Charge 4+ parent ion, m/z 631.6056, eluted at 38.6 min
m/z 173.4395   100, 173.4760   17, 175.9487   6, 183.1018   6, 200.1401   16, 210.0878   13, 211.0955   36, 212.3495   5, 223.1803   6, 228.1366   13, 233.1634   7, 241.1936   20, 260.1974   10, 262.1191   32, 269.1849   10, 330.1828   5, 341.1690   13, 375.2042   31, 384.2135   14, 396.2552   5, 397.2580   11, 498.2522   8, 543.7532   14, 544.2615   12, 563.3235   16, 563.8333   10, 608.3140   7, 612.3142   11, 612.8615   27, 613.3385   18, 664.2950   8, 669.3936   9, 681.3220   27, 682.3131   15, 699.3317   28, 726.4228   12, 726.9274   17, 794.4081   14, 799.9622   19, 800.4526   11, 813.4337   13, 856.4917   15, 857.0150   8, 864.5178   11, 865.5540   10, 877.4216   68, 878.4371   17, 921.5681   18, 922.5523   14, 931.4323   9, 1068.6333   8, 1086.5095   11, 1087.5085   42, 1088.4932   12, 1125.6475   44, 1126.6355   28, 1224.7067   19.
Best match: [+42.0106]-LIDNNSIIFNIVGFGPLKEHLK [0.85]
Chemical formula: C118H187N29O32; Theoretical neutral mass: 2522.3897 Da; Share of listed intensity explained: 43%; Bond coverage: 15 of 21; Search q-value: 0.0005; Species: Fusobacterium nucleatum; Measured neutral mass: 2522.393 Da; Residues the ladder does not order: L1-I2, N5-S6, P16-E19, L21-K22
What each peak is:
241.19	a2
260.20	y2
262.12	GFG internal
269.18	b2
375.20	IFN internal
384.21	b3
397.26	y3
498.25	b4
563.32	y10++
612.86	y11++
669.39	y12++
681.32	b6-H2O
682.31	b6-NH3
699.33	b6
726.42	y13++
726.93	y13++ iso1
794.41	b7-H2O
799.96	y14++
856.49	y15++
864.52	y7
921.57	y8
1068.63	y9
1125.65	y10
1224.71	y11

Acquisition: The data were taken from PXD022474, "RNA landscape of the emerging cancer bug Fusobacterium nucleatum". Biological source: Fusobacterium nucleatum subsp. nucleatum ATCC 23726. Experimental condition: strain: ATCC 23726. Proteins were proteolysed with trypsin. Instrument: Orbitrap Fusion, HCD.